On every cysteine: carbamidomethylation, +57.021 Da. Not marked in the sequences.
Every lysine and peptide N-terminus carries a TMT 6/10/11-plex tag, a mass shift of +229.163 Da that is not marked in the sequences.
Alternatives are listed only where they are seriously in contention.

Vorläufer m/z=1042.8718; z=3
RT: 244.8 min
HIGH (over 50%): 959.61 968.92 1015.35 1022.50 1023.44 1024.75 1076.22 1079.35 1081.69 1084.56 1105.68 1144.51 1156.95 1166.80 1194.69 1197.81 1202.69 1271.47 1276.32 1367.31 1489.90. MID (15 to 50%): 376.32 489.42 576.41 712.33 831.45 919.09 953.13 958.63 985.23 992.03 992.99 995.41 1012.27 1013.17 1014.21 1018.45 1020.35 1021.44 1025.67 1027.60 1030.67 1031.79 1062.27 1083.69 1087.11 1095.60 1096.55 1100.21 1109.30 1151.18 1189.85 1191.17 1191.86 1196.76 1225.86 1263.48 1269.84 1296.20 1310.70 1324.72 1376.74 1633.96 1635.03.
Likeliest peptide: IGWSLTTSGMLLGEEEFSYGYSLK (probable)
PTMs: only the fixed ones
Formula: C138[13C]8H222N28[15N]2O43S
Error: -3.2 ppm
Bonds covered: 9 of 23
Neutral mass: 3125.594 Da
Residues the ladder does not order: I1-W3, S4-M10, G13-S18, Y19-G20
Annotated peaks: b21^2 at 1276.32, b20^2 at 1194.69, y6 at 959.61, b12 at 1489.90, b18^2 at 1084.56, y21^2 at 1271.47, y2 at 489.42, b10 at 1263.48, b11 at 1376.74, y1 at 376.32, y3 at 576.41, b22-18^2 at 1310.70

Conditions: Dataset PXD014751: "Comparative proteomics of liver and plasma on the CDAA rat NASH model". The origin of the sample is Rattus norvegicus. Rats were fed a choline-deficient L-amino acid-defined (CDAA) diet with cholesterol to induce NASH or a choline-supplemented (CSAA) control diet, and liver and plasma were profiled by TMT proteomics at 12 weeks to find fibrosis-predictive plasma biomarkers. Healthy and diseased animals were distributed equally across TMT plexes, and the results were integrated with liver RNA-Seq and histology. Liver homogenised, or plasma depleted of six abundant proteins; SDS denaturation, TCEP/iodoacetamide, acetone precipitation, trypsin/LysC digest, TMT labelling, high-pH reversed-phase fractionation into 8 fractions; nanoLC C18 75 cm, Orbitrap Fusion Lumos SPS-MS3. Sample conditions: strain: Han Wistar (RjHan:WI); time: 12 weeks on diet; diet: CDAA and CSAA animals mixed in one TMT plex. Proteins were digested with trypsin. Spectra from Orbitrap Fusion Lumos, fragmentation method CID. Fragment masses are of low resolution, good to about 0.5 m/z.